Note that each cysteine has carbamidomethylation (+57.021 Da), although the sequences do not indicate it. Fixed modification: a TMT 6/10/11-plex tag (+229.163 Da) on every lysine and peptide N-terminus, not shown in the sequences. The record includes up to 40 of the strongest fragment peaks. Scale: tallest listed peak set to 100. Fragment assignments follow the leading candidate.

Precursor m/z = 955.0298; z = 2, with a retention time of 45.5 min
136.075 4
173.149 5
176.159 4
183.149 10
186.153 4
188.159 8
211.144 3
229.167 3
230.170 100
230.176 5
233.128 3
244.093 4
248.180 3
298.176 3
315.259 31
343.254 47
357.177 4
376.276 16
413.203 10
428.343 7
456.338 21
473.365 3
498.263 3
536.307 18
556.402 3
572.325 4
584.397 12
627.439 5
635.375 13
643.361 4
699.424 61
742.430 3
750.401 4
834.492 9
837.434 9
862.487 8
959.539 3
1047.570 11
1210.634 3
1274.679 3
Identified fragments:
m/z 376.28: y1+
m/z 536.31: y2+
m/z 635.38: y3+
m/z 750.40: y4+
m/z 837.43: y5+
m/z 1047.57: y7+
m/z 1210.63: y8+
m/z 343.25: b1+
m/z 456.34: b2+
m/z 584.40: b3+
m/z 699.42: b4+
m/z 862.49: b5+
m/z 959.54: b6+
m/z 1274.68: b9+
m/z 315.26: a1+
m/z 428.34: a2+
m/z 556.40: a3+
m/z 834.49: a5+
m/z 183.15: internal PI-CO
m/z 211.14: internal PI
m/z 244.09: internal QD
m/z 298.18: internal PIS
m/z 357.18: internal LQD
m/z 413.20: internal PISD
m/z 136.08: imm Y
m/z 230.17: whole tag
Match: LLQDYPISDVCK
Reliability: 99%
Modifications: only the fixed ones; Elemental formula: C80[13C]8H143N17[15N]2O25S; Theoretical neutral mass: 1908.0432 Da; Precursor error: +1.0 ppm; Bond coverage: 11 of 11; Protein: TBC1 domain family, member 13 (Tbc1d13, A0ABK0LAM5); Species: Rattus norvegicus; Neutral mass: 1908.045 Da; Stretches of unproven order: none

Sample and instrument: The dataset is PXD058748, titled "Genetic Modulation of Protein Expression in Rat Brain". Sample species: Rattus norvegicus. Recorded for this sample: material: whole brain. Protease used: trypsin. The peptide ions were fragmented by HCD; the mass spectrometer was Orbitrap Fusion.